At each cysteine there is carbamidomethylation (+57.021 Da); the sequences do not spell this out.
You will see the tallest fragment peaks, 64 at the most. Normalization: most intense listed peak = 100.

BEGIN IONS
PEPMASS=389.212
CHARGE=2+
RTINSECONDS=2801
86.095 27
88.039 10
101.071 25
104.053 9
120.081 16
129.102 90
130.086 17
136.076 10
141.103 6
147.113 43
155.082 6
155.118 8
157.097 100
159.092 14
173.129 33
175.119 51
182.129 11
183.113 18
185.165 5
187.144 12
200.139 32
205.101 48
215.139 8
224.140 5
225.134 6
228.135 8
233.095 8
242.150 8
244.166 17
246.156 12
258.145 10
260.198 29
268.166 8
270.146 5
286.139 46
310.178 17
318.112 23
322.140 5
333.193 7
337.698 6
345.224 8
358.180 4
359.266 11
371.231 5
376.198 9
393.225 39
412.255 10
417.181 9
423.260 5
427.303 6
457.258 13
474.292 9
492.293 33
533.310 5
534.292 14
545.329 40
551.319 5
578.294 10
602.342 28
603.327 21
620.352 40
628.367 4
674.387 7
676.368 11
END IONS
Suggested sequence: TMADVIK 0.99
Elemental formula: C33H60N8O11S | Calculated mass: 776.4102 Da | Intensity explained: 37% | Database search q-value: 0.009
Interpreted peaks:
immonium L/I 86.095
immonium D 88.039
immonium M 104.053
y1-18 129.102
y1-17 130.086
y1 147.113
a2 205.101
b2 233.095
y2 260.198
ADV internal 286.139
MAD internal 318.112
y3 359.266
MADV internal 417.181
y4 474.292
y5 545.329
y6 676.368

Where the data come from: Sample details: organism: Cuerna striata; material: spermatostyles (pooled from several males); extract: SDS-PAGE gel slice, in-gel tryptic digest; fraction: gel slice 4. Digestion was done with trypsin. Acquisition was done on Orbitrap Fusion Lumos.